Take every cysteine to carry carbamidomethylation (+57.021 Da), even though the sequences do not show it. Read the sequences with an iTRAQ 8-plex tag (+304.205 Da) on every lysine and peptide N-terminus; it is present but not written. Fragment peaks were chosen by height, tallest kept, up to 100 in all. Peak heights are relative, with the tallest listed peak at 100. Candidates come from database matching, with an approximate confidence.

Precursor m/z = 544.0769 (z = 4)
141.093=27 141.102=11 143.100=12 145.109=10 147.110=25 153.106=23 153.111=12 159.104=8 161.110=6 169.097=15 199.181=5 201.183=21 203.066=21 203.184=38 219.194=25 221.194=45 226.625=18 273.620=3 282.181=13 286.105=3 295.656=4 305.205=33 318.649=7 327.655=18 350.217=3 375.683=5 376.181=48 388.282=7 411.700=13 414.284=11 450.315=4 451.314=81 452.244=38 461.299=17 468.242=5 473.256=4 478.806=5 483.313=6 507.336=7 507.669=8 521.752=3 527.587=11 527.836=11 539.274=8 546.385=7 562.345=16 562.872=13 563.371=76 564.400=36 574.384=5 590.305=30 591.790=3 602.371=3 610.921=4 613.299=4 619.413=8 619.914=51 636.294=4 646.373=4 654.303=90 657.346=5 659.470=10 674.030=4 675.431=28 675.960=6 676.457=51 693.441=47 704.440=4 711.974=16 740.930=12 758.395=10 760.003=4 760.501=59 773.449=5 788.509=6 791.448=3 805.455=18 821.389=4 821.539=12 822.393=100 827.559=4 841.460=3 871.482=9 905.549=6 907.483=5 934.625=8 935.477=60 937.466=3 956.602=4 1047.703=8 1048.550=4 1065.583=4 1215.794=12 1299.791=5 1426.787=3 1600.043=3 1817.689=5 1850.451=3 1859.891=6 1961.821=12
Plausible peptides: {"M[Oxidation]SDPALIKEIK": "high"}
Molecular formula: C76[13C]21H169N22[15N]3O27S | Error: -7.9 ppm | Matched intensity: 59% | Backbone bonds with an ion: 10 of 10 | Residues the ladder does not order: none
Annotated peaks:
b5: 822.39
b3: 654.30
y1: 451.31
y4²⁺: 563.37
b6: 935.48
y8²⁺: 760.50
y5²⁺: 619.91
y6²⁺: 676.46
y3: 693.44
b1: 452.24
y2: 564.40
b3-CH4SO: 590.31
y3-H2O: 675.43
int. SD: 203.07
b9²⁺: 805.46
y7²⁺: 711.97
int. KE: 562.35
int. PA: 169.10
int. PAL: 282.18
b8²⁺: 740.93
int. PA-CO: 141.10
b5-CH4SO: 758.40
int. LIK: 659.47
b6-CH4SO: 871.48
b2: 539.27
y8³⁺ M+1: 507.67
y2-H2O: 546.39
y8³⁺: 507.34
int. LIKE: 788.51
a6: 907.48
b7: 1048.55
int. PALIKE: 956.60
b3-H2O: 636.29
int. PALIK: 827.56

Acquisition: Species sampled: Phaeodactylum tricornutum. Sample conditions: material: cells; fraction: fraction 3. The data come from LTQ Orbitrap Velos.